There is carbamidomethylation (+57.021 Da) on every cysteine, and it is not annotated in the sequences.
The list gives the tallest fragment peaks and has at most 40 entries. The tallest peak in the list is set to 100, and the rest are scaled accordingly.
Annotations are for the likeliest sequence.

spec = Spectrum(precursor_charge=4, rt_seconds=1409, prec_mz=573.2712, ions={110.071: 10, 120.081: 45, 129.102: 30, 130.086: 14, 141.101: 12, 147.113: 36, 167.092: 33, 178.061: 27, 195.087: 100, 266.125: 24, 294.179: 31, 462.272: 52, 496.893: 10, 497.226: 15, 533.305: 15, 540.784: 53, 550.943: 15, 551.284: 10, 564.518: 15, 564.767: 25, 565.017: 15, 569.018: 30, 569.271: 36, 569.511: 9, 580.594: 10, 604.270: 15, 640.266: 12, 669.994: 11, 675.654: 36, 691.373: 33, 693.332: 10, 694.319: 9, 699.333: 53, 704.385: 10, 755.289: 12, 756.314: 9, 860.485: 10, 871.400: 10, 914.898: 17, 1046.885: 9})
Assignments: 195.087 -> b2 | 699.333 -> y20^3 | 462.272 -> y4 | 120.081 -> imm(F) | 675.654 -> y19^3 | 569.271 -> precursor-NH3^4 M+1 | 147.113 -> y1 | 691.373 -> y7 | 167.092 -> a2 | 294.179 -> y2 | 129.102 -> y1-H2O | 569.018 -> precursor-NH3^4 | 266.125 -> b3 | 914.898 -> b18^2 | 550.943 -> y15^3 | 533.305 -> y5 | 130.086 -> y1-NH3 | 640.266 -> b7 | 755.289 -> b8 | 110.071 -> imm(H)
ID: GHAGTTDN[Deamidated]EKRSESQGTAPAFK
Posterior probability: 0.75
Lower-ranked matches: GHAGTTDNEKRSESQ[Deamidated]GTAPAFK 0.10
These differ only in where the modification sits.
Taxon: Homo sapiens
Neutral mass: 2289.056 Da

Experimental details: The sample was sourced from Homo sapiens. Proteolysis: trypsin. Fragmentation used: HCD.